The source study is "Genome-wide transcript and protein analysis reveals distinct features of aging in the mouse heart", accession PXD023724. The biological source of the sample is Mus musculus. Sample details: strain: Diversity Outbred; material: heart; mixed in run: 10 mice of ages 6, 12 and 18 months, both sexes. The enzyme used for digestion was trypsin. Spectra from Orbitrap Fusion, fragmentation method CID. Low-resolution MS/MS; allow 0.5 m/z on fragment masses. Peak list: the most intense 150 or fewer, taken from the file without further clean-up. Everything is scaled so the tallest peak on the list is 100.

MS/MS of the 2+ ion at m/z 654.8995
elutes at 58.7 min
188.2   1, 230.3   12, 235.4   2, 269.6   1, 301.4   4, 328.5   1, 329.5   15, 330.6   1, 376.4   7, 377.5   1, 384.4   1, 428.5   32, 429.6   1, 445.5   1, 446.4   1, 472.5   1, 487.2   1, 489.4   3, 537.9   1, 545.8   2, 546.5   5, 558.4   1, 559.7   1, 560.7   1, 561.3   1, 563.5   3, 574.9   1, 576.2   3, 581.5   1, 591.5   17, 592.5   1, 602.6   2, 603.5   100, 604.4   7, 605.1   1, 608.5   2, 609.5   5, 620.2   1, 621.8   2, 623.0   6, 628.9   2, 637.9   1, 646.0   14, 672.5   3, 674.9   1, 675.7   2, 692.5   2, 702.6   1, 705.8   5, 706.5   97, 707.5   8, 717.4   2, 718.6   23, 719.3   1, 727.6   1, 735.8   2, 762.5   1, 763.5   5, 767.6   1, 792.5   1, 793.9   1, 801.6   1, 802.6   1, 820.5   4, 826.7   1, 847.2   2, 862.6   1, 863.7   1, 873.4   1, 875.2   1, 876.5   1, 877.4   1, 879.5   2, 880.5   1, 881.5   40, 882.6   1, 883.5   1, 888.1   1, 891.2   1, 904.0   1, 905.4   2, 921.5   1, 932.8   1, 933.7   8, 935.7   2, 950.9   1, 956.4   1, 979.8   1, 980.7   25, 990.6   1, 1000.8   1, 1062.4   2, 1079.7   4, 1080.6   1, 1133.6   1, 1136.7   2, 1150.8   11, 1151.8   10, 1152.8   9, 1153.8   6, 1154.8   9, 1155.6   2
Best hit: [TMT6plex]-VVYN[Deamidated]GGIK[TMT6plex] (confidence 99%)
Modified residues: a TMT 6/10/11-plex tag on the N-terminus, deamidation on N4 and a TMT 6/10/11-plex tag on K8; Elemental formula: C55[13C]8H103N11[15N]2O16; Calculated mass: 1307.7855 Da; Mass error: -0.8 ppm; Backbone bonds with an ion: 7 of 7; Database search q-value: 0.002; Protein: Arsenite methyltransferase (As3mt, Q91WU5); Location: 274-281; Order not fixed by the main ion series: none
What each peak is: a1 = 301.4, b1 = 329.5, y1 = 376.4, y1 13C = 377.5, b2 = 428.5, b2 13C = 429.6, y2 = 489.4, y3 = 546.5, a3 = 563.5, b3 = 591.5, b3 13C = 592.5, y4 = 603.5, y4 13C = 604.4, p-H2O 2+ = 646.0, b4 = 706.5, b4 13C = 707.5, y5 = 718.6, b5 = 763.5, b6 = 820.5, y6 = 881.5, y6 13C = 882.6, b7 = 933.7, y7 = 980.7